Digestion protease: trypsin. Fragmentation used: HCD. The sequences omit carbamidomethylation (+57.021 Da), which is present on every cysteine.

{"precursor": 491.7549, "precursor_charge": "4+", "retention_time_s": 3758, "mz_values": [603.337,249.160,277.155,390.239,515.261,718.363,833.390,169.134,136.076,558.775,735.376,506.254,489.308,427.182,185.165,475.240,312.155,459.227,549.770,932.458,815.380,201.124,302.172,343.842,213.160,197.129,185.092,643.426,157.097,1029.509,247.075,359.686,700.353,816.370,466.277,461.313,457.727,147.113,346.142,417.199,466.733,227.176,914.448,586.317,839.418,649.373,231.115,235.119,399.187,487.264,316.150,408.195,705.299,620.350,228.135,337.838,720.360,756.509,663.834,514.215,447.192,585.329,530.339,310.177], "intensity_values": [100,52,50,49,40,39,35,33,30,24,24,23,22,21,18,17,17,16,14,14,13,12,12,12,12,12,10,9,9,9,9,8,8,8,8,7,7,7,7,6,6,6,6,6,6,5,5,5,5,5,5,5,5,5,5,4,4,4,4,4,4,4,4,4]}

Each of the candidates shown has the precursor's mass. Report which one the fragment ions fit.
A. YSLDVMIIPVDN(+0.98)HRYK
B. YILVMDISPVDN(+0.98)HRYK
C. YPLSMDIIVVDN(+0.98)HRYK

YILVMDISPVDN(+0.98)HRYK, choice B. The matched b and y ions number 14 for A, 20 for B and 11 for C.

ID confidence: 0.99
Identified fragments:
  136.076 imm. Y
  147.113 y1
  157.097 int SP-CO
  169.134 int PV-CO
  185.092 int SP
  185.165 int LV-CO
  197.129 int PV
  201.124 int IS
  213.160 int LV
  227.176 int IL
  231.115 int VM
  247.075 int MD
  249.160 a2
  277.155 b2
  302.172 y4^2
  310.177 y2
  312.155 int PVD
  316.150 int DIS
  343.842 y8^3
  346.142 int VMD
  359.686 y5^2
  390.239 b3
  399.187 int SPVD
  408.195 y6-H2O^2
  417.199 y6^2
  427.182 int PVDN(+0.98)
  447.192 int MDIS
  457.727 y7-H2O^2
  459.227 int LVMD
  461.313 a4
  466.277 y3
  466.733 y7^2
  489.308 b4
  506.254 y8-H2O^2
  515.261 y8^2
  549.770 y9-H2O^2
  558.775 y9^2
  585.329 y4-H2O
  603.337 y4
  620.350 b5
  718.363 y5
  735.376 b6
  815.380 y6-H2O
  816.370 y6-NH3
  833.390 y6
  914.448 y7-H2O
  932.458 y7
  1029.509 y8